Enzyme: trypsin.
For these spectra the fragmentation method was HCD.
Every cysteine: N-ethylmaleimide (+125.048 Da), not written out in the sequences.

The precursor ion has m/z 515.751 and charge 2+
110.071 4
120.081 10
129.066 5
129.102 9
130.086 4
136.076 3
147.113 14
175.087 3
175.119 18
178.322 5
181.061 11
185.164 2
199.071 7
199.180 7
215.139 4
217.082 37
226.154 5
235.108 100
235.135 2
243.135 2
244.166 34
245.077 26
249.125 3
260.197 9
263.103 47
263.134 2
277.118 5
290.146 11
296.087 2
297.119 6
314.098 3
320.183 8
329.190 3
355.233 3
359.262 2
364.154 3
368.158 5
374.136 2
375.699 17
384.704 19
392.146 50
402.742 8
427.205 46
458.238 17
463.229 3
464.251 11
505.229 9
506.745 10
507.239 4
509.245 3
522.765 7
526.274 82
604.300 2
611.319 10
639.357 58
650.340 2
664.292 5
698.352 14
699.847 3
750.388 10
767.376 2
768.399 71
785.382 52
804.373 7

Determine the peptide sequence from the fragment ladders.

Given a precursor m/z of 515.751 and a charge of 2+, the neutral mass equals 1029.487 Da.

Reading from the C-terminal end, the y series starts at water plus a proton (19.018):
y1 175.119: +156.101 = R
y2 290.146: +115.027 = D
y3 427.205: +137.059 = H
y4 526.274: +99.069 = V
y5 639.357: +113.083 = L/I
y6 768.399: +129.042 = E
Gap from the last y ion to MH+: 262.10 = a gap that could be D + F, or M + M

Take a proton (1.007) as the start and read the b series from the N-terminus:
b2 263.103: +262.096 = a gap that could be D + F, or M + M
b3 392.146: +129.043 = E
b4 505.229: +113.083 = L/I
b5 604.300: +99.071 = V
Subtract the last b ion from the whole peptide (MH+, less water): 408.18 = an open gap

These steps get as far as [gap 262.096]ELVHDR, leaving the gaps open. Any L could be I.

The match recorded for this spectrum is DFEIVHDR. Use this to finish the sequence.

262.096: DF, 262.095 by calculation
Calculated mass 1029.488 Da; observed 1029.487 Da.

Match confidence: confident, 99%
Assigned peaks:
175.119 → y1
290.146 → y2
427.205 → y3
526.274 → y4
639.357 → y5
320.183 → y5^2+
768.399 → y6
384.704 → y6^2+
458.238 → y7^2+
263.103 → b2
392.146 → b3
505.229 → b4
604.300 → b5
509.245 → y4-NH3
750.388 → y6-H2O
375.699 → y6-H2O^2+
374.136 → b3-H2O
235.108 → a2
364.154 → a3
506.745 → p-H2O^2+
507.239 → p-NH3^2+
215.139 → internal EI-CO
243.135 → internal EI
249.125 → internal FE-CO
277.118 → internal FE
110.071 → immonium H
120.081 → immonium F